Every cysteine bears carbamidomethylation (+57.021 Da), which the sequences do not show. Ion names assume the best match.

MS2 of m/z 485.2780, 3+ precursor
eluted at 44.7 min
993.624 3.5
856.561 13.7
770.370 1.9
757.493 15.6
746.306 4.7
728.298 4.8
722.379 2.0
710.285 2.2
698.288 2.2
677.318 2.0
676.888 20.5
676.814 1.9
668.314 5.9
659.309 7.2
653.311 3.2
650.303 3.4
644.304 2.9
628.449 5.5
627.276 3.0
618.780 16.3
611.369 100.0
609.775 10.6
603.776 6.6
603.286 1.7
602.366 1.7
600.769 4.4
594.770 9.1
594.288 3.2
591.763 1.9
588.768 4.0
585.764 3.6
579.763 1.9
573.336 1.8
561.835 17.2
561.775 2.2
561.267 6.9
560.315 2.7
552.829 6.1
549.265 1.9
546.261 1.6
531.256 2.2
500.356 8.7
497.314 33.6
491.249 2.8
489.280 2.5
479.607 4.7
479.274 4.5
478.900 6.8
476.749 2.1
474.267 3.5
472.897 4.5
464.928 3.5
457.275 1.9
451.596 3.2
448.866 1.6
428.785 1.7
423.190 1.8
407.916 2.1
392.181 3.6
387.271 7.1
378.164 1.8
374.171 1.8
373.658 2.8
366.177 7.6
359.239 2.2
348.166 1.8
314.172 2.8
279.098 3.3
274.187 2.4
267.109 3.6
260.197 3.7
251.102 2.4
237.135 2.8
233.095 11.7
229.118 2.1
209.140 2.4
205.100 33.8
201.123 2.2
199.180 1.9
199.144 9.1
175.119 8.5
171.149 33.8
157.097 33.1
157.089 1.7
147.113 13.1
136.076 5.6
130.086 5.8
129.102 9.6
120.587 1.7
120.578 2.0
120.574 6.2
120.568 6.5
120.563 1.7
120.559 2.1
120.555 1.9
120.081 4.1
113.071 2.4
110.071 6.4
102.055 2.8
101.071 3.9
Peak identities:
y10 2+	611.369
a2	205.100
y8 2+	497.314
y11 2+	676.888
y9 2+	561.835
y6	757.493
y7	856.561
b2	233.095
y4	500.356
y1	175.119
internal VEH	366.177
y3	387.271
H immonium	110.071
y9-H2O 2+	552.829
y5	628.449
parent-NH3 3+	479.607
parent-H2O 3+	479.274
internal EH	267.109
y8	993.624
y11 3+	451.596
E immonium	102.055
internal HV	237.135
y2	274.187
internal HV-CO	209.140
internal VE-CO	201.123
y10 3+	407.916
internal VE	229.118
internal VEH-H2O	348.166
y7 2+	428.785
y10-H2O 2+	602.366
Best candidate: TMVEHVEKILVR 0.99
Modified residues: none
Precursor error: -0.1 ppm
Intensity explained: 50%
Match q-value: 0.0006

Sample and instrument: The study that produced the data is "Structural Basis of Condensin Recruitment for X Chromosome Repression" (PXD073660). The analysed material came from Caenorhabditis elegans. Recorded for this sample: treatment: BS3 cross-linking; dose: 0.5 mM BS3; extract: in-gel trypsin digest of cross-linked bands. Digestion was done with trypsin. Analysis was carried out on Orbitrap Ascend.